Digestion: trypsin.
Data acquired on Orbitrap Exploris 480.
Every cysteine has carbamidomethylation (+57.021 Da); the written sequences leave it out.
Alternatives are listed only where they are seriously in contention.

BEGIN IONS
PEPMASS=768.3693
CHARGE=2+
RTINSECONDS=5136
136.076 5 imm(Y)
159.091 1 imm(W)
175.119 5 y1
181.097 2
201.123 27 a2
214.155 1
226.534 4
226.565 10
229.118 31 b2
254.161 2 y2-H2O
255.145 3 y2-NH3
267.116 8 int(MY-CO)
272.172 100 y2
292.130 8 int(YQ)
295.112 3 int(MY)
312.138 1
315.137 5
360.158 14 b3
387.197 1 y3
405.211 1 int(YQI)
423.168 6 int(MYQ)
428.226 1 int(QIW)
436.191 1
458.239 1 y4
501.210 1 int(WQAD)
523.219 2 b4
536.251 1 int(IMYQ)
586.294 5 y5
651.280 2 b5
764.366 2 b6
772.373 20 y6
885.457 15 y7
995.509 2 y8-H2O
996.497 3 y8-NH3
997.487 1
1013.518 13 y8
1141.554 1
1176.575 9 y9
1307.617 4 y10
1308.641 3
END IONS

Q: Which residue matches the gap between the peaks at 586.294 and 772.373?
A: They sit 186.079 apart, and that matches tryptophan (W) (residue mass 186.079).

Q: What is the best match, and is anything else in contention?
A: DIMYQIWQADPR
Confidence in the match: 99%

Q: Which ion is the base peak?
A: The peak at m/z 272.172 belongs to y2, i.e. the last 2 residues (PR), charge 1+.